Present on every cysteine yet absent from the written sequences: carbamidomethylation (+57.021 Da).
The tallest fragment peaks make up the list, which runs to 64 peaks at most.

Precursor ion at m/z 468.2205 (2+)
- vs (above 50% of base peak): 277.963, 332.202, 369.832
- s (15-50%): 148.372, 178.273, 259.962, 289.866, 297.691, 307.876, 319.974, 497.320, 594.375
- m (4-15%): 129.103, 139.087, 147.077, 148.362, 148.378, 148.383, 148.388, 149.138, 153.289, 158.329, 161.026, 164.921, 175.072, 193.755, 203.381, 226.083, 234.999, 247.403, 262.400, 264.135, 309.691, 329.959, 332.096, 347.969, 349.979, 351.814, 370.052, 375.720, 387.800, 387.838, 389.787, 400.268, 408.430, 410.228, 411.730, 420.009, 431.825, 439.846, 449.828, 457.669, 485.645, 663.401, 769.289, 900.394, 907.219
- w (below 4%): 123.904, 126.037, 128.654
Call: SSS(+79.97)PPPRK - 99%
Elemental formula: C36H63N12O15P | Intensity explained: 33% | Measured neutral mass: 934.426 Da | Residues whose order the peaks leave open: P6-K8
Interpreted peaks: y6-H3PO4++ at 332.202, y5 at 594.375, y5++ at 297.691, y4 at 497.320, y3 at 400.268, y1-H2O at 129.103, b2 at 175.072, y7-H3PO4++ at 375.720, y6-H3PO4 at 663.401, a2 at 147.077

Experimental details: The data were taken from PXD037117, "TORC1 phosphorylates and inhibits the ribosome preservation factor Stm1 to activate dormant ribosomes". Organisms in this study: Saccharomyces cerevisiae and Homo sapiens. Sample conditions: extract: phosphopeptides (Fe(III)-IMAC enrichment). Instrument: Orbitrap Fusion Lumos.